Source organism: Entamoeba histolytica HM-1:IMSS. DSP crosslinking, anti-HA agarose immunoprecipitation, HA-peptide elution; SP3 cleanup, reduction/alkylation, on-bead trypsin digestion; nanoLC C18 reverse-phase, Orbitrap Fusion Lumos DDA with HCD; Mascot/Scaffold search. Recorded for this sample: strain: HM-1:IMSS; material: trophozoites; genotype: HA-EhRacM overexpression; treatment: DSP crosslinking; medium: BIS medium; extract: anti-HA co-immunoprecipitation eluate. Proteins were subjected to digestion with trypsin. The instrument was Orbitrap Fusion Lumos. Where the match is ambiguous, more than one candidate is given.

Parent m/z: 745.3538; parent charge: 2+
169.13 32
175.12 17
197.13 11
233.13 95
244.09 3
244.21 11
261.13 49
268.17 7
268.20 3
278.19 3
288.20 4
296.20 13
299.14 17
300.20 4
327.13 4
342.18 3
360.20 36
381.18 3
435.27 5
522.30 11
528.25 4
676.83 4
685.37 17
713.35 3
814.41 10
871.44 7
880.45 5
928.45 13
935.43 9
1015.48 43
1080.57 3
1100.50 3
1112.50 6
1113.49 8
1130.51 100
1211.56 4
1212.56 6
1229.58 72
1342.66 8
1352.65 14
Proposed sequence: M[Oxidation]LVDSNEYSFIR - 0.99
Theoretical neutral mass: 1488.6919 Da; Bond coverage: 11 of 11; Source protein: NAD-dependent epimerase/dehydratase domain-containing protein (EHI_098800, C4M882); Position in protein: 19-30; Order not shown by the fragments: none
Assigned peaks: y9 = 1130.51, a2 = 233.13, y10 = 1229.58, b2 = 261.13, y8 = 1015.48, b3 = 360.20, y1 = 175.12, y5 = 685.37, b3-CH4SO = 296.20, y7 = 928.45, b2-CH4SO = 197.13, y4 = 522.30, y6 = 814.41, y11 = 1342.66, y9-NH3 = 1113.49, y9-H2O = 1112.50, y10-NH3 = 1212.56, y3 = 435.27, y10-H2O = 1211.56, y2 = 288.20, int(NE) = 244.09, precursor-CH4SO++ = 713.35, b3-H2O = 342.18